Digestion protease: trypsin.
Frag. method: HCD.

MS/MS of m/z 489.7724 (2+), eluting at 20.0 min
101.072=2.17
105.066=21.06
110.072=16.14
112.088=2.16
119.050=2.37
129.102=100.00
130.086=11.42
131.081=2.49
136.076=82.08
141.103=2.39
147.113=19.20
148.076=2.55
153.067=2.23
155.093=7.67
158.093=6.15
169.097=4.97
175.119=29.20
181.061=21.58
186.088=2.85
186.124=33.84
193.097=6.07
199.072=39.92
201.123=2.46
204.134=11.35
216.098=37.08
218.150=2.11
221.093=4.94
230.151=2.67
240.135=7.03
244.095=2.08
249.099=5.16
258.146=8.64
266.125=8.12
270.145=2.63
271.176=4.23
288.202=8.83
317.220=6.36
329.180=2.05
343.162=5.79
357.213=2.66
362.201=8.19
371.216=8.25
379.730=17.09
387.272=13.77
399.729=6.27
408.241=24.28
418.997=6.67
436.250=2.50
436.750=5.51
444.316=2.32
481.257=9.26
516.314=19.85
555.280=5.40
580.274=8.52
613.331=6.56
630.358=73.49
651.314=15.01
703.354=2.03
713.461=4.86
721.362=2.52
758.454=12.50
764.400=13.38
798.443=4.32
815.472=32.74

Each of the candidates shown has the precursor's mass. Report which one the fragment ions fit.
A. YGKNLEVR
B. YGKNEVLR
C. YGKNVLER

B fits best. The counts of b and y ions that match are 8 for A, 10 for B and 8 for C.

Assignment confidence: 99%
Identified fragments:
imm. Y	136.076
y5+	630.358
internal NE-CO	216.098
internal GK	186.124
y7+	815.472
y1+	175.119
y7++	408.241
y4+	516.314
y6++	379.730
y3+	387.272
y6+	758.454
parent-NH3++	481.257
y2+	288.202
y6-NH3++	371.216
y5-NH3+	613.331
y7-NH3++	399.729
y1-NH3+	158.093
a2+	193.097
internal NEV	343.162
b2+	221.093
y7-NH3+	798.443
y2-NH3+	271.176
imm. R-NH3	112.088
internal NE	244.095